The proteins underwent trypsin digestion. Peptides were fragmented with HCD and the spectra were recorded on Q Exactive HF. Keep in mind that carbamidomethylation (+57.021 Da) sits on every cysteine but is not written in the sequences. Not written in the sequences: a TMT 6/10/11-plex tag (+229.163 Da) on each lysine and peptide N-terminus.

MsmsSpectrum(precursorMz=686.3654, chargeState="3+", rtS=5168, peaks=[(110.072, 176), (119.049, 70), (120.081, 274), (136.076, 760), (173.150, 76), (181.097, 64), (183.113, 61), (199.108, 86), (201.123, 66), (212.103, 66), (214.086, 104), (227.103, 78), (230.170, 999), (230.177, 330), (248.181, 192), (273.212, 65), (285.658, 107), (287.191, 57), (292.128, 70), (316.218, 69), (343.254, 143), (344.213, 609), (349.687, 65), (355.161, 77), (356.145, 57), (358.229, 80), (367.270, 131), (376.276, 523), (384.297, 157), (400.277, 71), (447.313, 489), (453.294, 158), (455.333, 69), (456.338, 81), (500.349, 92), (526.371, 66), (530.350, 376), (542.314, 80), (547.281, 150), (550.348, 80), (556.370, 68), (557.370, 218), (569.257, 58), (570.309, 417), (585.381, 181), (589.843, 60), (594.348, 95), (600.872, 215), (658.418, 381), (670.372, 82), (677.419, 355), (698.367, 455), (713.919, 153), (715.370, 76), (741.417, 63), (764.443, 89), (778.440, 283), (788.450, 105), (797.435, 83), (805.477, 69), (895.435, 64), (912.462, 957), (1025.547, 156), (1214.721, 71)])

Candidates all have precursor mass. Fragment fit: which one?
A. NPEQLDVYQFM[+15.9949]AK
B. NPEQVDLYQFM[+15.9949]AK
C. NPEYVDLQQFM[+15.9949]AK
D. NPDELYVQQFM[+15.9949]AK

B fits best.

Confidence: 0.99
Fragment assignments: imm(F) at 120.081 | imm(Y) at 136.076 | internal-PE-28 at 199.108 | internal-PE at 227.103 | intact tag at 230.170 | internal-YQ at 292.128 | a1 at 316.218 | b1 at 344.213 | internal-PEQ at 355.161 | y1 at 376.276 | y2 at 447.313 | y3-64 at 530.350 | a3 at 542.314 | internal-PEQVD at 569.257 | b3 at 570.309 | y3 at 594.348 | a4 at 670.372 | y4-64 at 677.419 | b4 at 698.367 | y4 at 741.417 | b5 at 797.435 | y5-64 at 805.477 | b6-17 at 895.435 | b6 at 912.462 | b7 at 1025.547